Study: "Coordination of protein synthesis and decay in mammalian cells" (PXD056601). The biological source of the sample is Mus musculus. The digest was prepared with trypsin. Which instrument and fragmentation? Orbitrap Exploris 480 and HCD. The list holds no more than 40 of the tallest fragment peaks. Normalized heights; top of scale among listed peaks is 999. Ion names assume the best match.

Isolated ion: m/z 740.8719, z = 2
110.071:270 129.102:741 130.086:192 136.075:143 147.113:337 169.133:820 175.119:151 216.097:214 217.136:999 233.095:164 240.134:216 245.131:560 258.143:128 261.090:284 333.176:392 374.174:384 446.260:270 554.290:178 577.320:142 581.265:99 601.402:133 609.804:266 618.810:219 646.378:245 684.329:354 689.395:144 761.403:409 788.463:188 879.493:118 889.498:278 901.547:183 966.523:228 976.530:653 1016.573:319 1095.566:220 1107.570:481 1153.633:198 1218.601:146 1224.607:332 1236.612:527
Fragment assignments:
129.102 → y(1)-H2O
130.086 → y(1)-NH3
147.113 → y(1)
217.136 → a(2)
233.095 → ME-CO internal
245.131 → b(2)
258.143 → y(2)-H2O
261.090 → ME internal
333.176 → y(3)
374.174 → b(3)
446.260 → y(4)
554.290 → y(10)²⁺
609.804 → y(11)-H2O²⁺
618.810 → y(11)²⁺
646.378 → y(6)
684.329 → y(12)²⁺
761.403 → y(7)
889.498 → y(8)
976.530 → y(9)
1107.570 → y(10)
1218.601 → y(11)-H2O
1236.612 → y(11)
Top candidate: LMEMSKDSLLGEK 0.99
Modified residues: none
Elemental formula: C62H109N15O22S2
Calculated mass: 1479.7313 Da
Error: -1.4 ppm
Intensity explained: 67%
Bonds covered: 10 of 12
Source protein: DNA replication licensing factor MCM7 (Mcm7, Q61881)
Taxon: Mus musculus
Measured neutral mass: 1479.729 Da
Another precursor seems to contribute: EKEESYDLILSR (2+), giving y(1) 175.119, y(5) 601.402, y(7) 879.493, y(8) 966.523, y(9) 1095.566, y(10) 1224.607